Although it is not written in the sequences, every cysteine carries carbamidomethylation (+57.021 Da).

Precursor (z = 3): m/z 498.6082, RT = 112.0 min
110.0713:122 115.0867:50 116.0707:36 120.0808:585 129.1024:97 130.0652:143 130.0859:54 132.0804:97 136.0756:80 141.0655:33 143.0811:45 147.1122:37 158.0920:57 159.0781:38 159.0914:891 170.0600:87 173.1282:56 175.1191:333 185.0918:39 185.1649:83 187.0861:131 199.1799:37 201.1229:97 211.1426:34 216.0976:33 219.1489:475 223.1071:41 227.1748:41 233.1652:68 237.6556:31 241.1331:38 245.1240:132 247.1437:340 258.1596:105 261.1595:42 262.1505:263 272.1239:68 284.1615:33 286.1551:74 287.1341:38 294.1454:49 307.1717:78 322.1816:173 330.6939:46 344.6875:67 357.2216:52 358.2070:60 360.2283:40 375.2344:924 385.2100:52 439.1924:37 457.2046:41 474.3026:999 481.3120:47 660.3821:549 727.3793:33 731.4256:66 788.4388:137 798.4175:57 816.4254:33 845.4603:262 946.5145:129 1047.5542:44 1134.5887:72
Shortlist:
  VFLSTTGGAWVISR (99%)
Modifications: none; Theoretical neutral mass: 1492.8038 Da; Precursor error: -0.7 ppm; Matched intensity: 80%; Bond coverage: 12 of 13; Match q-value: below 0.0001; From protein: Flavin-containing monooxygenase 1 (Fmo1, P50285); Species: Mus musculus; Order taken from the database: V1-F2
Fragment annotation: {"y4": 474.3026, "y3": 375.2344, "Imm-W": 159.0914, "Imm-F": 120.0808, "y5": 660.3821, "a2": 219.1489, "b2": 247.1437, "y1": 175.1191, "y2": 262.1505, "y8": 845.4603, "y5-NH3(2+)": 322.1816, "y7": 788.4388, "y2-NH3": 245.1240, "y9": 946.5145, "WV-CO internal": 258.1596, "LS internal": 201.1229, "WV internal": 286.1551, "y11": 1134.5887, "FL-CO internal": 233.1652, "y6": 731.4256, "y3-NH3": 358.2070, "y1-NH3": 158.0920, "LS-CO internal": 173.1282, "y3-H2O": 357.2216, "y5(2+)": 330.6939, "y10": 1047.5542, "FL internal": 261.1595, "b3": 360.2283, "TG internal": 159.0781, "TGGA internal": 287.1341, "TG-H2O internal": 141.0655, "TGG internal": 216.0976, "b9-H2O": 816.4254, "y4(2+)": 237.6556}

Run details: Sampled organism(s): Mus musculus. Conditions of this sample: genotype: wild type; material: lung; extract: integral membrane fraction (carbonate-extracted); time: adult. The proteins underwent trypsin digestion.